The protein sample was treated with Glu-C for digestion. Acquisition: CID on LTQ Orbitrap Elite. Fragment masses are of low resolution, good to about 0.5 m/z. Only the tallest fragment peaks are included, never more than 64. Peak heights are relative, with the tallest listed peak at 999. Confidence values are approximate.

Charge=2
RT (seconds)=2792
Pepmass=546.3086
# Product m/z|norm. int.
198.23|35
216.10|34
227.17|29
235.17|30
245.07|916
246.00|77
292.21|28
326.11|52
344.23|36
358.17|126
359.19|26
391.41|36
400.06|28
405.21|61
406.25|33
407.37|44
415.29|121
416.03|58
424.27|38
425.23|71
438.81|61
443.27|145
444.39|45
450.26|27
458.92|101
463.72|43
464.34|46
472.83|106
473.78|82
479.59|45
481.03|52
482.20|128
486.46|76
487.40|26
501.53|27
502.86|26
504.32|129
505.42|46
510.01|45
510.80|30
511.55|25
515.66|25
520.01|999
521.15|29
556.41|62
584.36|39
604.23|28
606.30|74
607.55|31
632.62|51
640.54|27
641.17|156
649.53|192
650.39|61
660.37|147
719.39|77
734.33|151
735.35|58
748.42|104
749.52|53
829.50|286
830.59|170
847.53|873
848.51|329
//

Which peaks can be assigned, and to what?
  245.07 y2 +PE
  358.17 y3 +L
  649.53 y5 +YK
  748.42 y6 +V
  482.20 y8^2 +SK
  216.10 b3 +AGS
  344.23 b4 +K
  443.27 b5 +V
  606.30 b6 +Y
  734.33 b7 +K
  847.53 b8 +L
  472.83 b9^2 +P
  227.17 y2-H2O
  326.11 b4-H2O
  425.23 b5-H2O
  829.50 b8-H2O
  415.29 a5 or b8-H2O^2
  359.19 y3 isotope
  444.39 b5 isotope
  650.39 y5 isotope
  735.35 b7 isotope
  749.52 y6 isotope
  830.59 b8-H2O isotope
  848.51 b8 isotope

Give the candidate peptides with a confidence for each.
1. AGSKVYKLPE (99%)

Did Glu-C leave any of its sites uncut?
No missed sites.

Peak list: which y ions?
y2, y3, y5, y6 and y8.